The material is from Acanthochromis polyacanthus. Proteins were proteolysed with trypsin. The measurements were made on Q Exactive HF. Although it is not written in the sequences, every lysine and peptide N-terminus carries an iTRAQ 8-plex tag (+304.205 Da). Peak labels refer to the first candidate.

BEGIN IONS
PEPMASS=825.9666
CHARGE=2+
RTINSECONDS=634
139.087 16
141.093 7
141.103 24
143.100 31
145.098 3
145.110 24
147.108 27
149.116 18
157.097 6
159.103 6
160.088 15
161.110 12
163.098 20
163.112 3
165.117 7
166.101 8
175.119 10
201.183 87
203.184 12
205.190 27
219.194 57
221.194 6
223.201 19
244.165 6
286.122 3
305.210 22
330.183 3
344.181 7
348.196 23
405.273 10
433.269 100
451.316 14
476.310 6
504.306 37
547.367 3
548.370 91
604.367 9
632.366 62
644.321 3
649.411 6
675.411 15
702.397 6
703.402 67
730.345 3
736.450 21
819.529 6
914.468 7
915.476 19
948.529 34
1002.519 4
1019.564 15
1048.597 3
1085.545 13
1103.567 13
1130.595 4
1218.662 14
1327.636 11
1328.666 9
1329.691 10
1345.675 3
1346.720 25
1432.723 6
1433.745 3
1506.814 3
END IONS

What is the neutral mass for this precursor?
Take the m/z, subtract 1.00728, multiply what remains by 2, and you get 1649.919 Da.

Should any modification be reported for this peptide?
None.

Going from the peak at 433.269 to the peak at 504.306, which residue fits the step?
Spacing 71.037 -> alanine (A), residue mass 71.037.

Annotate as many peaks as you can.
[(451.316, "y1+"), (548.370, "y2+"), (649.411, "y3+"), (736.450, "y4+"), (948.529, "y6+"), (1019.564, "y7+"), (1218.662, "y9+"), (433.269, "b1+"), (504.306, "b2+"), (632.366, "b3+"), (703.402, "b4+"), (915.476, "b6+"), (1002.519, "b7+"), (1103.567, "b8+"), (1130.595, "y8-NH3+"), (1085.545, "b8-H2O+"), (405.273, "a1+"), (476.310, "a2+"), (604.367, "a3+"), (675.411, "a4+"), (305.210, "intact tag")]

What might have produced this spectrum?
* QAQAPDSTPK [very high]

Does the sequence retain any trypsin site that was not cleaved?
Zero missed sites.

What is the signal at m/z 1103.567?
The peak at m/z 1103.567 is b8+: the first 8 residues (QAQAPDST), charge 1+.

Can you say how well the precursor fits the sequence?
Calculated m/z 825.9672 implies an error of -0.7 ppm.